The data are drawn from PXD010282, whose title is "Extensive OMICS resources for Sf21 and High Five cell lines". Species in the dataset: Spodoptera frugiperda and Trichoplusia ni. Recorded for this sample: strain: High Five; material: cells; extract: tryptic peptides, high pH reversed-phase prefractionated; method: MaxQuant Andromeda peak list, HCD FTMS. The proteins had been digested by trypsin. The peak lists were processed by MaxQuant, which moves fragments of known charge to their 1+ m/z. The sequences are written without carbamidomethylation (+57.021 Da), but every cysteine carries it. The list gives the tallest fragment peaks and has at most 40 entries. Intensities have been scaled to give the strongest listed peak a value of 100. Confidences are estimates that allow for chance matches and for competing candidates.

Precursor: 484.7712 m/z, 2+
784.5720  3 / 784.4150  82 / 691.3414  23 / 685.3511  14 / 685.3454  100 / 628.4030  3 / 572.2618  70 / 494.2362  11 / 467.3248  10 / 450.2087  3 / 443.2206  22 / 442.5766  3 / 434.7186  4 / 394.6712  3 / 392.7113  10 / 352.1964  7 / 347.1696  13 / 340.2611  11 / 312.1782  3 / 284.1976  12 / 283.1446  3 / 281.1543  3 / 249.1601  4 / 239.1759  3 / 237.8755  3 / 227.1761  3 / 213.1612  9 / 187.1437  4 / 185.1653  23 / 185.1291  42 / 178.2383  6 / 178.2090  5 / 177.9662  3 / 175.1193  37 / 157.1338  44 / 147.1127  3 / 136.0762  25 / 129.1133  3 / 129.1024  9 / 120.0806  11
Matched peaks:
  685.3454 y(5)
  784.4150 y(6)
  572.2618 y(4)
  157.1338 a(2)
  185.1291 b(2)
  175.1193 y(1)
  185.1653 int(LV-CO)
  443.2206 y(3)
  284.1976 b(3)
  392.7113 y(6)²⁺
  213.1612 int(LV)
  312.1782 y(2)
  129.1133 Imm-R
Sequences that fit:
1) ALVIEMHR (0.99)
Chemical formula: C42H73N13O11S
Monoisotopic mass: 967.5273 Da
Bond coverage: 6 of 7
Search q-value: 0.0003
Measured neutral mass: 967.528 Da